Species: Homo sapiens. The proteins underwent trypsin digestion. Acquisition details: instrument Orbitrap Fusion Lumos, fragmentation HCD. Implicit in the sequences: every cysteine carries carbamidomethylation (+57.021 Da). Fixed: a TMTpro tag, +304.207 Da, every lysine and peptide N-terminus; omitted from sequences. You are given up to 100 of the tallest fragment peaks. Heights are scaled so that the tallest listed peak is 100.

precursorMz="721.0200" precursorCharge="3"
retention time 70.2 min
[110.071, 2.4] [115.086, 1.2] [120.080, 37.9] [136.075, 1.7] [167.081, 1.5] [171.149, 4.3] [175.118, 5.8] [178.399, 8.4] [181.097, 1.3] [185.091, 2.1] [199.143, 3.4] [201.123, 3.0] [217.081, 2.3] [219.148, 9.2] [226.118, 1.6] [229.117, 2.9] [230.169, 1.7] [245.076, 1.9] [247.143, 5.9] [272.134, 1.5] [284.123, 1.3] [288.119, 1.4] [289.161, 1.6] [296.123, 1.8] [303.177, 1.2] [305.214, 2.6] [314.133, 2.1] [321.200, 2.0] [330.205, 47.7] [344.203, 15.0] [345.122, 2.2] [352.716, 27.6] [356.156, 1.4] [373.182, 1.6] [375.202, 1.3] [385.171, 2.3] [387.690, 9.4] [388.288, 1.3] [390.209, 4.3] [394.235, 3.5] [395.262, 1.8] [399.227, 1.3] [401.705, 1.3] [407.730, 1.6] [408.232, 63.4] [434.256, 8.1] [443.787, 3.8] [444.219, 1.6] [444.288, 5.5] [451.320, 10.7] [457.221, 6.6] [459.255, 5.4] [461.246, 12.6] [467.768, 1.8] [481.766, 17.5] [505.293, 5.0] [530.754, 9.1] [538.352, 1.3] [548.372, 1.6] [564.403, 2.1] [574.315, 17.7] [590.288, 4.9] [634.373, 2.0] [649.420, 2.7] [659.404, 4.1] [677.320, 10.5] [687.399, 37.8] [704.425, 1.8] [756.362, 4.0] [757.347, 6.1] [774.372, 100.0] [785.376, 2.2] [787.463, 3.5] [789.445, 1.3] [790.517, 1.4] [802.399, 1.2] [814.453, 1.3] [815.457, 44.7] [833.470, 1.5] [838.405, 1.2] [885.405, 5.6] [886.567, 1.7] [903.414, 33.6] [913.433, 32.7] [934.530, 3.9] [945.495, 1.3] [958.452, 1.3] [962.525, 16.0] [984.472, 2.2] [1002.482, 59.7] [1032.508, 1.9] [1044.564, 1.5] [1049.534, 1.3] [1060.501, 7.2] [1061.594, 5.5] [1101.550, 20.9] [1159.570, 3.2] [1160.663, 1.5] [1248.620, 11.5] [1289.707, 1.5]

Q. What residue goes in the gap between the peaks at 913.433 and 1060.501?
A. Difference 147.068, in line with phenylalanine (F) (residue mass 147.068).

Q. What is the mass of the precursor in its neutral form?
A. The expression (m/z − 1.00728) × 3 evaluates to 2160.038 Da.

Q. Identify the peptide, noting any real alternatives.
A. EAS[+79.9663]LQFVVEPSEATNR
Match confidence: high, 99%

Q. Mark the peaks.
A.
immonium F	120.080
int PS-H2O	167.081
int VV-CO	171.149
y1	175.118
int PS	185.091
int VV	199.143
int VE-CO	201.123
int SE	217.081
int FV-CO	219.148
int VE	229.117
int FV	247.143
y2-NH3	272.134
int SEA	288.119
y2	289.161
int EPS-H2O	296.123
whole tag	305.214
int EPS	314.133
y3-NH3	373.182
int QFV	375.202
int PSEA	385.171
y7²⁺	387.690
y3	390.209
b1	434.256
y4-NH3	444.219
y4	461.246
b2	505.293
b3-H3PO4	574.315
y5	590.288
y6	677.320
b4-H3PO4	687.399
y7-H2O	756.362
y7-NH3	757.347
y7	774.372
b4	785.376
b5-H3PO4	815.457
y8-H2O	885.405
y8	903.414
b5	913.433
b6-H3PO4	962.525
y9-H2O	984.472
y9	1002.482
a6	1032.508
b6	1060.501
b7-H3PO4	1061.594
y10	1101.550
b7	1159.570
b8-H3PO4	1160.663
y11	1248.620
b9-H3PO4	1289.707

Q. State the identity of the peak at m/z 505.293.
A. Peak m/z 505.293 -> b2: the first 2 residues (EA), charge 1+.

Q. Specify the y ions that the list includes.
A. y1, y2, y3, y4, y5, y6, y7, y8, y9, y10 and y11.

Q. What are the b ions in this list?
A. b1, b2, b4, b5, b6 and b7.